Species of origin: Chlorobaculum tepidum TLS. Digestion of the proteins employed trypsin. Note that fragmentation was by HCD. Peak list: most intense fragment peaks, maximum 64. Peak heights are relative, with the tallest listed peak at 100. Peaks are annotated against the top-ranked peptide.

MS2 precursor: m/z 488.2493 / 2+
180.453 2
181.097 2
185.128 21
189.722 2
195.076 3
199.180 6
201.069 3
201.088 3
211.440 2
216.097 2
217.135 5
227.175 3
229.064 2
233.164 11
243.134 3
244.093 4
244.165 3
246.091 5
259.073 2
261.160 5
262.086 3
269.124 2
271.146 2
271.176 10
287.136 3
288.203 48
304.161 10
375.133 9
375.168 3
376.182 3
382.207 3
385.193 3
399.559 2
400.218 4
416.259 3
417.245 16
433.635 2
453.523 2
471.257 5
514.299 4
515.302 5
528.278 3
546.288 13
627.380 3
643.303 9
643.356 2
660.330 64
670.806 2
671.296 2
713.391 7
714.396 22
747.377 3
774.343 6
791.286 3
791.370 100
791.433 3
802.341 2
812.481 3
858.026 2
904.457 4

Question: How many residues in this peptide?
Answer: 8 residues in total.

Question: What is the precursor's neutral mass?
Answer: 974.484 Da [(m/z − 1.00728) × 2].

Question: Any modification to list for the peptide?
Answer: No.

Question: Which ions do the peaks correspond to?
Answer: y2 +ER at 304.161 | y3 +L at 417.245 | y4 +E at 546.288 | y5 +N at 660.330 | y6 +M at 791.370 | y7 +L at 904.457 | b2 +AL at 185.128 | y2-NH3 at 287.136 | y3-NH3 at 400.218 | y4-H2O at 528.278 | y5-NH3 at 643.303 | y6-NH3 at 774.343 | internal NE-CO at 216.097 | internal EL at 243.134 | internal NE at 244.093 | internal MN at 246.091 | internal MNE at 375.133

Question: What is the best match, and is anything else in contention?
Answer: ALMNELER - almost certain, 99%

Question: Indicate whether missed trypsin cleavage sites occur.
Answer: It has none.

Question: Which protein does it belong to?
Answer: ATP-dependent Clp protease, ATP-binding subunit ClpC (clpC, Q8KFX9), residues 285 to 292.

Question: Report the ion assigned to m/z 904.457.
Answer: m/z 904.457 represents y7, namely the last 7 residues (LMNELER), charge 1+.